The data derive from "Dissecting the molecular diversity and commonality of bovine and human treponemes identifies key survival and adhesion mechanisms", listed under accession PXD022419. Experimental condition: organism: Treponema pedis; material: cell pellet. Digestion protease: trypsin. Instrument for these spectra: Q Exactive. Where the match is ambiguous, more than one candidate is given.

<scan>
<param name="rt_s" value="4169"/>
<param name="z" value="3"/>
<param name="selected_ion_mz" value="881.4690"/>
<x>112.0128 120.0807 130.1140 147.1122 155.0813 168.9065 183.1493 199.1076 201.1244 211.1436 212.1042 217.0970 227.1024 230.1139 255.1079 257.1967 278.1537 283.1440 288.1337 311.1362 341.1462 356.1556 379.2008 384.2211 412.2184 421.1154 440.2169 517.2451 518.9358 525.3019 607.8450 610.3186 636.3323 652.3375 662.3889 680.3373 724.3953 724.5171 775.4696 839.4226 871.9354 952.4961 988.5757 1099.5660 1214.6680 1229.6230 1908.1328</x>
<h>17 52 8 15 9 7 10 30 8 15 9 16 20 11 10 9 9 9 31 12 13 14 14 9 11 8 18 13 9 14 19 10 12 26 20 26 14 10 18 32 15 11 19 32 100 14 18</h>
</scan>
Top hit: FSAAASPGNSGGPLITPEGGVLGIITMK
Reliability: probable
Mods: none | Calculated mass: 2641.3785 Da | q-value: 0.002 | Protein match: Serine protease (TPE_0763, S6A859) | Residues the ladder does not order: F1-T16, P17-E18, G19-V21, G23-I25
Peaks accounted for: 1214.6680 [y(12)]; 120.0807 [F immonium]; 288.1337 [b(3)-H2O]; 662.3889 [y(6)]; 607.8450 [y(12)^2]; 988.5757 [y(10)]; 775.4696 [y(7)]; 217.0970 [b(2)-H2O]; 147.1122 [y(1)]; 356.1556 [internal-SPGN]; 379.2008 [y(3)]; 517.2451 [b(6)-H2O]; 341.1462 [internal-PEGG]; 230.1139 [internal-SAA]; 212.1042 [internal-GGP]; 278.1537 [y(2)]